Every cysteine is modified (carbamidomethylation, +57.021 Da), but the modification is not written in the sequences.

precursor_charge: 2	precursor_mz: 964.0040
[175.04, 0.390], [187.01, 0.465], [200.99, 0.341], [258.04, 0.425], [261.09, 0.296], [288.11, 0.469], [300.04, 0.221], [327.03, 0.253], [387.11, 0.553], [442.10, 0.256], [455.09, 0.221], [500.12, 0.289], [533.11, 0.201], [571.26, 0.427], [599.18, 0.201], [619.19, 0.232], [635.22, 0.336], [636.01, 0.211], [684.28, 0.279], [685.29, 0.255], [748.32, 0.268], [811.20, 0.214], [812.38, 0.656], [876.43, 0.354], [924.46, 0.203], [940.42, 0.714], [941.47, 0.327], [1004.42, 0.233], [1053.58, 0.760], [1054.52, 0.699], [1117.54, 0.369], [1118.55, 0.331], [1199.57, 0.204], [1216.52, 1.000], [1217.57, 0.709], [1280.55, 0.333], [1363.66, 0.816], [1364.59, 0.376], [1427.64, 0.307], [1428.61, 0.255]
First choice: DAAELFYLQQISM(ox)ILR 99%
Molecular formula: C87H139N21O26S | Calculated mass: 1925.9921 Da | Error: +0.7 ppm | Bonds covered: 12 of 15 | Organism: Trichodesmium erythraeum
Identified fragments:
[175.04, 0.390] [y1], [187.01, 0.465] [b2], [200.99, 0.341] [n/a], [258.04, 0.425] [b3], [261.09, 0.296] [n/a], [288.11, 0.469] [y2], [300.04, 0.221] [n/a], [327.03, 0.253] [n/a], [387.11, 0.553] [b4], [442.10, 0.256] [n/a], [455.09, 0.221] [n/a], [500.12, 0.289] [b5], [533.11, 0.201] [n/a], [571.26, 0.427] [n/a], [599.18, 0.201] [n/a], [619.19, 0.232] [a6], [635.22, 0.336] [y5], [636.01, 0.211] [n/a], [684.28, 0.279] [n/a], [685.29, 0.255] [n/a], [748.32, 0.268] [y6], [811.20, 0.214] [n/a], [812.38, 0.656] [n/a], [876.43, 0.354] [y7], [924.46, 0.203] [n/a], [940.42, 0.714] [n/a], [941.47, 0.327] [n/a], [1004.42, 0.233] [y8], [1053.58, 0.760] [n/a], [1054.52, 0.699] [n/a], [1117.54, 0.369] [y9], [1118.55, 0.331] [y9 M+1], [1199.57, 0.204] [n/a], [1216.52, 1.000] [n/a], [1217.57, 0.709] [n/a], [1280.55, 0.333] [y10], [1363.66, 0.816] [n/a], [1364.59, 0.376] [n/a], [1427.64, 0.307] [y11], [1428.61, 0.255] [y11 M+1]

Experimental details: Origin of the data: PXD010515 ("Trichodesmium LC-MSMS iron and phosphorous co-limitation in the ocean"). Sample origin: Trichodesmium erythraeum IMS101. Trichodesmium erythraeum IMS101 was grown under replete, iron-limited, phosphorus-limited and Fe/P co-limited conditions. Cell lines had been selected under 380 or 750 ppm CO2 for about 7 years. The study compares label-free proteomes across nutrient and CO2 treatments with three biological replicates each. Conditions of this sample: strain: IMS101. The protease here was trypsin. The experiment used Orbitrap Fusion as its mass spectrometer. Fragment m/z values are accurate only to about 0.5.